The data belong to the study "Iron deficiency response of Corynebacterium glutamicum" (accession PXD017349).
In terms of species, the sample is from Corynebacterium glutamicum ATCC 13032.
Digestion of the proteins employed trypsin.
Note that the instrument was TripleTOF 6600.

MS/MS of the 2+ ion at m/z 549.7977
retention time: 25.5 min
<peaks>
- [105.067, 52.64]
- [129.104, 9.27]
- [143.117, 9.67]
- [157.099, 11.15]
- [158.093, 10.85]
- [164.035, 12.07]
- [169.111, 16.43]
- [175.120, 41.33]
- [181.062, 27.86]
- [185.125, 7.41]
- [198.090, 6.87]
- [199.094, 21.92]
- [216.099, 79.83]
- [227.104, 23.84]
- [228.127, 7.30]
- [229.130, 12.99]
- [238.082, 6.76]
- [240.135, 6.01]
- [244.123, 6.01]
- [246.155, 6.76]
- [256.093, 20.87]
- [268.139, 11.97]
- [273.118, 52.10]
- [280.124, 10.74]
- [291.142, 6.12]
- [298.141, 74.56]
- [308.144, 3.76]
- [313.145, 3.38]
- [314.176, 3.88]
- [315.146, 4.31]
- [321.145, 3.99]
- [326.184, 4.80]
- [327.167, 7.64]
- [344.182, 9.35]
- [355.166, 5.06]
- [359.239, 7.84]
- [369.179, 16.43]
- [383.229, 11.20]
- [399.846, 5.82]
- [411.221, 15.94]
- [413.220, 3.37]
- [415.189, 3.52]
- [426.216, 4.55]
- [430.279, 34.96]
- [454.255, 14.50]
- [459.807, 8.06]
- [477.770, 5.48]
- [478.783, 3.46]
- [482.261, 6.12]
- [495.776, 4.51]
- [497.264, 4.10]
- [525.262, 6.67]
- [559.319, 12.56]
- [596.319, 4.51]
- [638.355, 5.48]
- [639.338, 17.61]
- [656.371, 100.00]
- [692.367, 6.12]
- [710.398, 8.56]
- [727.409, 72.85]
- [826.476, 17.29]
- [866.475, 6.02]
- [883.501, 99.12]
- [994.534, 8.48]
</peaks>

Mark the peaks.
175.120 y1 +R, 246.155 y2 +A, 359.239 y3 +I, 430.279 y4 +A, 559.319 y5 +E, 656.371 y6 +P, 727.409 y7 +A, 826.476 y8 +V, 883.501 y9 +G, 216.099 b2 +SQ, 273.118 b3 +G, 158.093 y1-NH3, 229.130 y2-NH3, 638.355 y6-H2O, 639.338 y6-NH3, 866.475 y9-NH3, 994.534 y10-NH3, 198.090 b2-H2O, 256.093 b3-NH3, 355.166 b4-NH3, 227.104 internal PE, 298.141 internal APE, 369.179 internal APEA, 411.221 internal PEAI, 482.261 internal PEAIA

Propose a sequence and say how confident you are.
* SQGVAPEAIAR - 0.99

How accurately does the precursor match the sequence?
Computed m/z 549.7987, giving -1.9 ppm error.